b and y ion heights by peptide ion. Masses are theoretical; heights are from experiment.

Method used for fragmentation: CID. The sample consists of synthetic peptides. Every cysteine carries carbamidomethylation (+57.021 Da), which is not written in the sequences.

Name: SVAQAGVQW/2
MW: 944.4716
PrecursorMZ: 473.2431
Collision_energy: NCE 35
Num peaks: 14
187.108 21 b2
205.097 50 y1
258.145 1 b3
333.156 1 y2
386.203 1 b4
432.224 1 y3
457.241 3 b5
489.246 1 y4
560.283 1 y5
613.330 1 b7
688.341 1 y6
741.389 100 b8
759.378 41 y7
858.447 1 y8

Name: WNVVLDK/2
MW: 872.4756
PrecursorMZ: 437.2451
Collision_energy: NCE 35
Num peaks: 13
147.113 5 y1
262.140 12 y2
287.184 1 y5++
301.130 46 b2
344.205 1 y6++
375.224 21 y3
400.198 31 b3
474.292 52 y4
499.266 8 b4
573.361 100 y5
612.350 5 b5
687.404 29 y6
727.377 13 b6

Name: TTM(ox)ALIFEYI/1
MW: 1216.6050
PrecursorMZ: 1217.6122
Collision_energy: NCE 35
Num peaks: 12
421.175 1 b4
424.208 1 y3
534.259 5 b5
571.276 1 y4
647.343 19 b6
684.360 2 y5
794.412 14 b7
797.444 1 y6
868.482 1 y7
923.454 41 b8
1015.517 4 y8
1086.518 100 b9

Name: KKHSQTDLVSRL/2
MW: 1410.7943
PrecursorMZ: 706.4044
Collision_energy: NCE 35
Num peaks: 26
257.197 6 b2
288.203 2 y2
351.711 1 y6++
375.235 8 y3
394.256 4 b3
402.235 1 y7++
413.214 2 b7++
474.303 5 y4
481.288 2 b4
519.291 6 b9++
562.807 2 b10++
578.309 63 y10++
587.388 22 y5
609.347 16 b5
640.857 100 b11++
642.357 64 y11++
710.394 1 b6
803.462 7 y7
825.421 12 b7
931.521 10 y8
938.505 2 b8
1018.553 36 y9
1037.574 4 b9
1124.606 2 b10
1155.612 39 y10
1283.707 2 y11

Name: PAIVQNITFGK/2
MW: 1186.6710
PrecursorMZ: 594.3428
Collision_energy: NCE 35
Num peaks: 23
169.097 8 b2
204.134 7 y2
282.181 43 b3
283.171 5 y5++
340.192 1 y6++
351.203 21 y3
381.250 21 b4
404.222 1 y7++
452.250 33 y4
509.308 24 b5
510.298 7 y9++
545.816 1 y10++
565.334 10 y5
623.351 4 b6
679.377 39 y6
736.435 15 b7
807.436 76 y7
837.483 8 b8
906.504 100 y8
984.551 6 b9
1019.588 66 y9
1041.573 2 b10
1090.625 17 y10

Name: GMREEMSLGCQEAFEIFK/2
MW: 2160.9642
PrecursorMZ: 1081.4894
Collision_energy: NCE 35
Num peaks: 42
345.170 5 b3
407.265 25 y3
474.213 10 b4
496.220 9 b9++
536.308 23 y4
576.236 3 b10++
586.276 8 y9++
603.255 46 b5
640.265 12 b11++
671.329 7 y11++
683.376 36 y5
734.296 36 b6
740.305 14 b13++
754.413 29 y6
780.365 8 y13++
813.839 30 b14++
821.328 39 b7
844.887 23 y14++
878.360 44 b15++
883.456 22 y7
909.408 24 y15++
934.412 100 b8
934.902 100 b16++
987.458 35 y16++
991.434 54 b9
1008.437 39 b17++
1011.515 34 y8
1052.979 67 y17++
1151.464 22 b10
1171.545 26 y9
1228.567 64 y10
1279.523 36 b11
1341.651 11 y11
1408.565 55 b12
1428.683 45 y12
1479.603 49 b13
1559.723 26 y13
1626.671 54 b14
1688.766 12 y14
1755.714 98 b15
1817.808 6 y15
1868.798 72 b16

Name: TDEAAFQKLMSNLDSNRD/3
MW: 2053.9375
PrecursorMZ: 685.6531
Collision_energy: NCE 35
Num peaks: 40
217.082 6 b2
246.114 1 y4++
290.146 2 y2
346.124 7 b3
360.170 2 y6++
404.189 9 y3
417.162 9 b4
417.191 9 y7++
446.214 3 b8++
460.707 8 y8++
488.199 20 b5
491.221 30 y4
502.756 7 b9++
526.227 10 y9++
568.276 21 b10++
606.248 100 y5
635.267 40 b6
646.817 29 y11++
710.846 16 y12++
719.332 25 y6
725.356 83 b13++
763.326 13 b7
782.869 29 b14++
784.380 74 y13++
819.899 47 y14++
826.385 15 b15++
833.375 16 y7
855.417 36 y15++
883.407 5 b16++
891.421 10 b8
919.939 75 y16++
920.407 75 y8
961.457 19 b17++
977.452 8 y17++
1004.505 12 b9
1051.447 8 y9
1135.545 8 b10
1164.531 1 y10
1222.577 2 b11
1336.620 1 b12

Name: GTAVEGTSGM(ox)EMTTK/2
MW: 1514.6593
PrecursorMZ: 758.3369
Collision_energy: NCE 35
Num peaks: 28
230.114 2 b3
248.160 4 y2
329.182 10 b4
349.208 15 y3
407.178 1 y7++
458.225 15 b5
480.249 11 y4
501.218 1 y9++
515.246 5 b6
529.728 1 y10++
594.250 12 y11++
609.291 13 y5
616.294 9 b7
643.784 17 y12++
679.302 12 y13++
703.326 13 b8
813.348 54 y7
900.380 54 y8
907.383 4 b10
1001.428 26 y9
1036.425 8 b11
1058.449 100 y10
1167.466 18 b12
1187.492 68 y11
1268.513 10 b13
1286.560 3 y12
1357.597 1 y13
1369.561 5 b14

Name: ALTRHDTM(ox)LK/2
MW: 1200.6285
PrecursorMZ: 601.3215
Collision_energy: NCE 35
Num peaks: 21
185.128 4 b2
260.197 8 y2
286.176 3 b3
290.172 1 b5++
312.157 1 y5++
347.685 2 b6++
398.209 3 b7++
407.232 5 y3
442.277 19 b4
471.727 37 b8++
508.280 90 y4
509.261 25 y8++
528.269 40 b9++
623.307 6 y5
694.363 100 b6
760.366 10 y6
795.411 10 b7
916.467 8 y7
942.446 19 b8
1017.515 3 y8
1055.530 20 b9